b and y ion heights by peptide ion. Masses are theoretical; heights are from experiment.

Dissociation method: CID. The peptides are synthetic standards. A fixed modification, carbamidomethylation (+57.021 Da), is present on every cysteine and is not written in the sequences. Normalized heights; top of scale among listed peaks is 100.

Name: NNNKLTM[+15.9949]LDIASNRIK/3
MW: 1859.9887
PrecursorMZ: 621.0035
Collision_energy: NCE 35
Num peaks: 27
229.09 9 b2
309.19 9 y5^2
343.14 5 b3
344.71 14 y6^2
401.25 55 y7^2
416.30 9 y3
458.76 18 y8^2
471.23 9 b4
473.24 5 b8^2
515.31 14 y9^2
530.34 50 y4
584.32 18 b5
587.30 18 b10^2
588.82 45 y10^2
639.35 32 y11^2
685.36 9 b6
688.41 100 y6
695.89 45 y12^2
759.94 36 y13^2
801.49 59 y7
816.96 55 y14^2
832.40 18 b7
857.95 36 b15^2
873.98 5 y15^2
916.52 23 y8
1029.61 9 y9
1060.51 32 b9

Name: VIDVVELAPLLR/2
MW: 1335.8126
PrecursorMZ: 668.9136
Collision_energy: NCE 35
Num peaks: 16
213.16 1 b2
328.19 7 b3
427.26 11 b4
498.34 100 y4
526.32 10 b5
562.84 1 y10^2
569.38 48 y5
655.37 11 b6
682.46 20 y6
768.45 28 b7
811.50 32 y7
839.49 58 b8
910.57 22 y8
1009.64 3 y9
1124.67 8 y10
1162.71 3 b11

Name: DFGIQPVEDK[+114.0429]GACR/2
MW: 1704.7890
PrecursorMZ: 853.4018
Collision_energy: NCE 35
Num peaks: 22
263.10 4 b2
320.12 15 b3
335.15 2 y2
406.19 2 y3
433.21 10 b4
463.21 7 y4
561.27 9 b5
573.27 6 y9^2
637.30 6 y10^2
693.84 2 y11^2
705.35 15 y5
722.35 13 y12^2
757.39 4 b7
795.89 10 y13^2
820.37 10 y6
886.43 3 b8
949.42 12 y7
1001.46 3 b9
1048.48 3 y8
1145.54 100 y9
1243.60 2 b10
1273.60 13 y10

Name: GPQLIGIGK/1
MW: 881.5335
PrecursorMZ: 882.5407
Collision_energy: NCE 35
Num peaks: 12
283.14 6 b3
317.22 3 y3
374.24 49 y4
396.22 24 b4
487.32 30 y5
509.31 35 b5
566.33 67 b6
600.41 35 y6
679.41 100 b7
728.47 7 y7
736.44 23 b8
825.52 3 y8

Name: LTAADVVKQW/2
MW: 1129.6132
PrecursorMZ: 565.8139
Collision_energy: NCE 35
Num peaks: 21
205.10 43 y1
215.14 15 b2
286.18 8 b3
333.16 35 y2
357.21 21 b4
399.74 1 b8^2
458.75 10 y8^2
461.25 64 y3
463.77 44 b9^2
472.24 25 b5
509.27 6 y9^2
560.32 9 y4
571.31 8 b6
659.39 20 y5
670.38 45 b7
774.41 39 y6
798.47 25 b8
845.45 20 y7
916.49 41 y8
926.53 100 b9
1017.54 2 y9

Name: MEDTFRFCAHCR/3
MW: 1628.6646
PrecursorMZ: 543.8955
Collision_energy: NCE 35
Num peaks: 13
261.09 8 b2
335.15 1 y2
376.12 2 b3
472.21 3 y3
477.16 1 b4
503.73 4 y7^2
577.26 9 y8^2
627.78 19 y9^2
648.27 1 b10^2
685.30 100 y10^2
703.28 1 y5
749.82 55 y11^2
850.34 1 y6

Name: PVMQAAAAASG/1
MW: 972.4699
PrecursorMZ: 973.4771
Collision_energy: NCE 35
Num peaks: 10
328.17 1 b3
456.23 12 b4
527.26 7 b5
598.30 16 b6
646.32 1 y8
669.34 29 b7
740.38 62 b8
777.36 2 y9
811.41 100 b9
898.45 76 b10

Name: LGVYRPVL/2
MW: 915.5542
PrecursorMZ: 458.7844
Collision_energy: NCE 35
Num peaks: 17
132.10 2 y1
171.11 14 b2
242.67 2 y4^2
270.18 20 b3
328.22 22 y3
343.70 2 b6^2
373.73 42 y6^2
393.24 58 b7^2
402.24 8 y7^2
433.24 6 b4
484.32 23 y4
589.35 19 b5
647.39 100 y5
686.40 2 b6
746.46 33 y6
785.47 26 b7
803.48 30 y7

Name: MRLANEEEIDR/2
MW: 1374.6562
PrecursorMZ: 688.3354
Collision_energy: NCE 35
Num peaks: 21
288.15 9 b2
290.15 3 y2
401.23 2 b3
403.23 20 y3
452.70 1 y7^2
472.27 5 b4
532.27 23 y4
544.76 2 y9^2
586.31 8 b5
601.28 1 b10^2
622.82 3 y10^2
661.32 25 y5
715.36 22 b6
790.36 9 y6
844.40 29 b7
904.40 15 y7
973.44 45 b8
975.44 20 y8
1086.52 14 b9
1088.52 40 y9
1201.55 100 b10

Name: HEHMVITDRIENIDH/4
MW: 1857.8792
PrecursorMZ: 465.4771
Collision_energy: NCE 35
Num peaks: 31
156.08 5 y1
202.59 3 b3^2
267.11 2 b2
268.11 10 b4^2
271.10 2 y2
317.64 19 b5^2
371.52 2 y9^3
374.18 7 b6^2
404.17 12 b3
409.21 4 y10^3
442.23 1 y11^3
448.73 4 y7^2
454.56 5 b11^3
482.22 1 b8^2
485.91 3 y12^3
492.57 2 b12^3
498.23 2 y4
506.25 5 y8^2
530.27 1 b13^3
535.21 18 b4
556.77 48 y9^2
560.27 3 b9^2
568.61 8 b14^3
574.61 2 y14^3
613.31 100 y10^2
616.81 2 b10^2
634.28 11 b5
662.85 23 y11^2
681.34 2 b11^2
728.37 3 y12^2
738.36 6 b12^2

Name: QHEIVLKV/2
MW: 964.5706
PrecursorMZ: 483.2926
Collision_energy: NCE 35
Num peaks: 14
229.67 4 y4^2
246.18 52 y2
266.12 12 b2
359.27 40 y3
360.71 8 b6^2
395.17 8 b3
419.26 12 y7^2
424.75 100 b7^2
458.33 48 y4
571.42 16 y5
607.32 16 b5
700.46 48 y6
720.40 56 b6
848.50 24 b7

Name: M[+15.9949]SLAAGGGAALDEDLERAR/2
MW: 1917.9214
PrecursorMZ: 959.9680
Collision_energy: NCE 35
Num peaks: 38
348.16 2 b3
402.26 10 y3
419.20 1 b4
490.23 1 b5
531.30 1 y4
547.25 1 b6
604.28 2 b7
629.82 3 y11^2
644.38 62 y5
658.33 4 y12^2
661.30 2 b8
686.84 5 y13^2
715.36 11 y14^2
732.33 10 b9
750.87 8 y15^2
759.41 16 y6
786.39 15 y16^2
803.37 6 b10
837.39 2 b17^2
842.93 16 y17^2
872.91 4 b18^2
886.45 6 y18^2
888.45 100 y7
916.46 15 b11
1003.48 8 y8
1031.48 25 b12
1116.56 3 y9
1160.53 3 b13
1187.60 3 y10
1258.64 4 y11
1275.55 18 b14
1315.66 2 y12
1388.64 1 b15
1429.70 2 y14
1500.74 3 y15
1517.68 3 b16
1673.78 1 b17
1744.82 5 b18

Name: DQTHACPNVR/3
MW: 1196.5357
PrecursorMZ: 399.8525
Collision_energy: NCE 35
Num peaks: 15
243.15 13 y4^2
244.09 14 b2
274.19 2 y2
277.12 2 b5^2
323.16 1 y5^2
357.14 9 b6^2
358.68 3 y6^2
388.23 83 y3
427.21 6 y7^2
477.73 100 y8^2
482.20 1 b4
485.28 31 y4
553.24 1 b5
713.27 2 b6
716.35 2 y6

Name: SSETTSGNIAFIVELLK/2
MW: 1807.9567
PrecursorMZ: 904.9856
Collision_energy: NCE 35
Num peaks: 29
373.28 6 y3
405.16 3 b4
502.32 33 y4
506.21 6 b5
593.24 6 b6
601.39 39 y5
650.26 6 b7
702.91 3 y13^2
714.48 33 y6
753.43 22 y14^2
764.31 8 b8
817.95 17 y15^2
861.54 53 y7
877.39 92 b9
932.58 100 y8
948.43 11 b10
1045.67 31 y9
1095.50 8 b11
1159.71 22 y10
1208.58 19 b12
1216.73 58 y11
1303.76 58 y12
1307.65 17 b13
1404.81 22 y13
1436.69 6 b14
1505.86 6 y14
1549.77 6 b15
1634.90 6 y15
1662.86 8 b16